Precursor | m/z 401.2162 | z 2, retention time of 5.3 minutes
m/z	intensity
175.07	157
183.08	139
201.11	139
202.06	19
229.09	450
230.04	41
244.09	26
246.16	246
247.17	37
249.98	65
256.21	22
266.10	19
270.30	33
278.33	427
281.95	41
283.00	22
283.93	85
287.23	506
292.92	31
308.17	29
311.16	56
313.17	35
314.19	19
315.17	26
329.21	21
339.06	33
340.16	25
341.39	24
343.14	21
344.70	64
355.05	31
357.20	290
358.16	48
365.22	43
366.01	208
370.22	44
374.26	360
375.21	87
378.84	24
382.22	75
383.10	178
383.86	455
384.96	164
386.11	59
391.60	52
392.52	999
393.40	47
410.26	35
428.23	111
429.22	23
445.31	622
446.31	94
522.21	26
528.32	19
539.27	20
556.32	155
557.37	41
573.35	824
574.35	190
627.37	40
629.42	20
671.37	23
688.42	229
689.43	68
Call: LDQAQAR
Confidence in the match: very strong
Other possibilities: -
Monoisotopic mass: 800.4141 Da
Matched intensity: 68%
Bond coverage: 6 of 6
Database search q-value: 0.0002
Measured neutral mass: 800.418 Da
Order not shown by the fragments: none
Peaks accounted for:
175.07	157	y1
183.08	139	unassigned
201.11	139	a2
202.06	19	unassigned
229.09	450	b2
230.04	41	unassigned
244.09	26	unassigned
246.16	246	y2
247.17	37	unassigned
249.98	65	unassigned
256.21	22	unassigned
266.10	19	unassigned
270.30	33	unassigned
278.33	427	unassigned
281.95	41	unassigned
283.00	22	unassigned
283.93	85	unassigned
287.23	506	y5++
292.92	31	unassigned
308.17	29	unassigned
311.16	56	unassigned
313.17	35	unassigned
314.19	19	unassigned
315.17	26	unassigned
329.21	21	a3
339.06	33	unassigned
340.16	25	unassigned
341.39	24	unassigned
343.14	21	unassigned
344.70	64	unassigned
355.05	31	unassigned
357.20	290	b3
358.16	48	b3 M+1
365.22	43	unassigned
366.01	208	unassigned
370.22	44	unassigned
374.26	360	y3
375.21	87	y3 M+1
378.84	24	unassigned
382.22	75	unassigned
383.10	178	unassigned
383.86	455	unassigned
384.96	164	unassigned
386.11	59	unassigned
391.60	52	unassigned
392.52	999	parent-H2O++
393.40	47	unassigned
410.26	35	b4-H2O
428.23	111	b4
429.22	23	b4 M+1
445.31	622	y4
446.31	94	y4 M+1
522.21	26	unassigned
528.32	19	unassigned
539.27	20	b5-NH3
556.32	155	b5
557.37	41	b5 M+1
573.35	824	y5
574.35	190	y5 M+1
627.37	40	b6
629.42	20	unassigned
671.37	23	y6-NH3
688.42	229	y6
689.43	68	y6 M+1

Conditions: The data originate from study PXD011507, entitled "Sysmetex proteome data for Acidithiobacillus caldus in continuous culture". The sample was sourced from Acidithiobacillus caldus. Conditions of this sample: strain: DSM 8584; genome: GCF_000175575.2; setting: axenic continuous culture, 38 °C; medium: Mackintosh basal salt medium with 5 mM potassium tetrathionate, pH 2.0. Cleavage enzyme: trypsin. Spectra were recorded on LTQ Orbitrap Elite using CID fragmentation. Fragment masses are of low resolution, good to about 0.5 m/z.